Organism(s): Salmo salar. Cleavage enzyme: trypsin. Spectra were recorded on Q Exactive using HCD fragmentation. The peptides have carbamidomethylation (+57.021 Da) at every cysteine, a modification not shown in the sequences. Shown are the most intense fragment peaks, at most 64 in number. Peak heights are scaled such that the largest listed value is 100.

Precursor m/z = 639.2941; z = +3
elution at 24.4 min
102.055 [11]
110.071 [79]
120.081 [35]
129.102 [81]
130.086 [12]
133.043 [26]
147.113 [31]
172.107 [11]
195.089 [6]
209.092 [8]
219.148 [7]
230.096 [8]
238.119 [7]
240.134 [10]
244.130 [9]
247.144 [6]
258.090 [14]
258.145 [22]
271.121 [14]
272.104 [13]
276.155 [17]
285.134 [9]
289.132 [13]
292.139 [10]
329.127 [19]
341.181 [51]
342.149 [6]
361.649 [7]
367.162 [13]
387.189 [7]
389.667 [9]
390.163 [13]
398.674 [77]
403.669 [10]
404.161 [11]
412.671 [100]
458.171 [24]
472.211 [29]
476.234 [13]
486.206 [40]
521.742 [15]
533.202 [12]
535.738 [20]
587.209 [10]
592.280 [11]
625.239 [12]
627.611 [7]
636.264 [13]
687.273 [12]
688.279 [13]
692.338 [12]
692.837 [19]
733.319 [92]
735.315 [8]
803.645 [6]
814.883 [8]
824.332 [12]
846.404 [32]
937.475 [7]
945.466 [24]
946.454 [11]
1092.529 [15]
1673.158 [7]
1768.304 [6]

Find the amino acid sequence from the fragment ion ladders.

The neutral mass of the precursor (m/z 639.2941, 3+) is 1914.860 Da.

Series: y; read from: C-terminus; start: water plus a proton (19.018):
y1 147.113: +128.095 = K
y2 276.155: +129.042 = E
y4 476.234: +200.079 = possibly A + E
y5 636.264: +160.030 = C(+57.02)
y6 733.319: +97.055 = P
y7 846.404: +113.085 = L/I
y8 945.466: +99.062 = V
y9 1092.529: +147.063 = F
How far from the last y ion to MH+? 823.34 = an unread stretch

b-ion series, N-terminus onward, starting at 1.007 (a proton):
b2 289.132: +288.125 = possibly C(+57.02) + K
b3 404.161: +115.029 = D
b4 533.202: +129.041 = E
b6 687.273: +154.071 = possibly G + P
b7 824.332: +137.059 = H

So far the sequence reads <288.125>DE<154.071>HFVLPC<200.079>EK, with masses in place of the unread parts. Any L could be I.

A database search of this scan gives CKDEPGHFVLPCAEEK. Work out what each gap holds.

288.125 = C[Carbamidomethyl]K (calculated 288.126)
154.071 = PG (calculated 154.074)
200.079 = AE (calculated 200.080)
Its calculated mass is 1914.860 Da, and the precursor gives 1914.860.

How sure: 99%
Labelled peaks:
mz,ion
102.055,E immonium
110.071,H immonium
120.081,F immonium
129.102,y1-H2O
130.086,y1-NH3
133.043,a1
147.113,y1
195.089,internal GH
219.148,internal FV-CO
230.096,internal PC-CO
244.130,internal KD
247.144,internal FV
258.090,internal PC
258.145,y2-H2O
271.121,b2-H2O
272.104,b2-NH3
276.155,y2
285.134,internal HF
289.132,b2
292.139,internal PGH
329.127,internal PCA
367.162,y6++
387.189,y3-H2O
403.669,b7-H2O++
404.161,b3
412.671,b7++
458.171,internal PCAE
476.234,y4
486.206,b8++
533.202,b4
535.738,b9++
587.209,internal PCAEE
592.280,b10++
636.264,y5
687.273,b6
692.338,y12++
692.837,y12++ isotope
733.319,y6
824.332,b7
846.404,y7
945.466,y8
1092.529,y9